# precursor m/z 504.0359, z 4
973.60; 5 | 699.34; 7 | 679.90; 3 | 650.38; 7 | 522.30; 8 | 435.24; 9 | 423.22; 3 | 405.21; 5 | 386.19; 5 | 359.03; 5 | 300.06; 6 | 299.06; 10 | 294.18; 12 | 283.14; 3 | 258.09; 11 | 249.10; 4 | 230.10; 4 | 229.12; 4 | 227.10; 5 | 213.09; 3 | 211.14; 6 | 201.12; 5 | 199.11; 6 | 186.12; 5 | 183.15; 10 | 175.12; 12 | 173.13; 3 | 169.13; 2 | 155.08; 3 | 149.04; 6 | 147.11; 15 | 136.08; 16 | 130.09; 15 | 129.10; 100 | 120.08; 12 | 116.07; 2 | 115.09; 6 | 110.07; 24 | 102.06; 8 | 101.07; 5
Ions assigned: y1 +K (147.11); y2 +F (294.18); y3 +E (423.22); y4 +V (522.30); y5 +K (650.38); y8 +PIL (973.60); y11^2 +PC(+57.02)K (679.90); y1-18 (129.10); y1-17 (130.09); y3-18 (405.21); b3-18 (283.14); internal PC(+57.02)K (386.19); imm(E) (102.06); imm(F) (120.08)
Rank 1: DGKKPEPC(+57.02)KPILKVEFK, probability 0.90
Precursor mass error: +0.8 ppm; Matched intensity: 53%; Backbone bonds with an ion: 7 of 16; Organism: Homo sapiens; Neutral mass: 2012.114 Da

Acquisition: Material from Homo sapiens was analysed. Conditions of this sample: material: primary fibroblasts; treatment: interleukin 1-beta; extract: cytoplasmic fraction; method: Q Exactive, data-dependent, label-free. Digestion of the proteins employed trypsin. MS/MS fragmentation: HCD.